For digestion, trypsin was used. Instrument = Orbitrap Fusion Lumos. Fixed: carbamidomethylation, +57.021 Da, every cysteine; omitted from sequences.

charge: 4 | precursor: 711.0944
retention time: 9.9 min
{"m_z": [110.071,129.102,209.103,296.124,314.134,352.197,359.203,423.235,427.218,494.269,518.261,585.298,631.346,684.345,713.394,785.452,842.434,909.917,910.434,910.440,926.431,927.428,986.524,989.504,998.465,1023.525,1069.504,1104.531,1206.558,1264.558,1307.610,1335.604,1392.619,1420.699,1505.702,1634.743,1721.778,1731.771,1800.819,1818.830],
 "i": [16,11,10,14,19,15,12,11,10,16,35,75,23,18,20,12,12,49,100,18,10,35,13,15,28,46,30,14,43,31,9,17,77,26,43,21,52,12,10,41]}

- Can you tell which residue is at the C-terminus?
  It is arginine (R).

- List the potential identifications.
  TPGHPPPPEIPSELGACDFEKPESPR, 99%

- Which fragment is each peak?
    110.071 Imm-H
  296.124 int. PSE-H2O
  314.134 int. PSE
  359.203 y3
  427.218 int. EIPS
  518.261 int. PPPPE
  585.298 y5
  631.346 int. PPPPEI
  684.345 b7
  713.394 y6
  842.434 y7
  909.917 y16(2+)
  910.440 b9
  989.504 y8
  1023.525 b10
  1104.531 y9
  1264.558 y10
  1335.604 y11
  1392.619 y12
  1505.702 y13
  1634.743 y14
  1721.778 y15
  1800.819 y16-H2O
  1818.830 y16